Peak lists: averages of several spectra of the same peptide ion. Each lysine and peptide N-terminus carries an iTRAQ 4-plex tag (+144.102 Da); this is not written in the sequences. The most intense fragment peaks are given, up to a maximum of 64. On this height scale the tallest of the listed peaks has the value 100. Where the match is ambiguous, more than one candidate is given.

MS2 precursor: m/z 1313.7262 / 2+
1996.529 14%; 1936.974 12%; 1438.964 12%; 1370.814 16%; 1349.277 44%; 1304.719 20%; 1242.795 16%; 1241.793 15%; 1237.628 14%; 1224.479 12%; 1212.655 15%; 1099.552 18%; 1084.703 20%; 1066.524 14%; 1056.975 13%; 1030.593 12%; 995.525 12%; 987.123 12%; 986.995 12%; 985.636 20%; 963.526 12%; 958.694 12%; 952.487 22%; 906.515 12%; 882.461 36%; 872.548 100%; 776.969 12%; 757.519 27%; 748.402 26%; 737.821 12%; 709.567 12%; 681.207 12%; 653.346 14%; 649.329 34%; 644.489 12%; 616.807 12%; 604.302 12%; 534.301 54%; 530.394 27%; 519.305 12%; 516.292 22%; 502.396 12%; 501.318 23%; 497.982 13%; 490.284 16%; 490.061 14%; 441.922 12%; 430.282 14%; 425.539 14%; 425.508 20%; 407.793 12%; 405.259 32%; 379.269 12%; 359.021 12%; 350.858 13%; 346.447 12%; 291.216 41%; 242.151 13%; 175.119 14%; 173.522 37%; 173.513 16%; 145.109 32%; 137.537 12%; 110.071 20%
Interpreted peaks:
m/z 291.216: y1
m/z 405.259: y2
m/z 534.301: y3
m/z 649.329: y4
m/z 748.402: y5
m/z 952.487: y7
m/z 1099.552: y8
m/z 1212.655: y9
m/z 530.394: b2
m/z 757.519: b4
m/z 872.548: b5
m/z 985.636: b6
m/z 1084.703: b7
m/z 516.292: y3-H2O
m/z 502.396: a2
m/z 1304.719: p-H2O++
m/z 145.109: intact tag
Match: LKLNDIVTGGDIFGFVDENK 0.99
PTMs: only the fixed ones | Molecular formula: C111[13C]9H192N27[15N]3O35 | Calculated monoisotopic mass: 2625.4379 Da | Backbone bonds with an ion: 13 of 19 | Source protein: V-type proton ATPase catalytic subunit A (vapA, Q76NM6) | Position in protein: 134-153 | Organism: Plasmodium falciparum | Residues whose order the peaks leave open: L1-K2, L3-N4, T8-D11, G14-F15

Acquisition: Origin (species): Plasmodium falciparum. Fragmentation: HCD.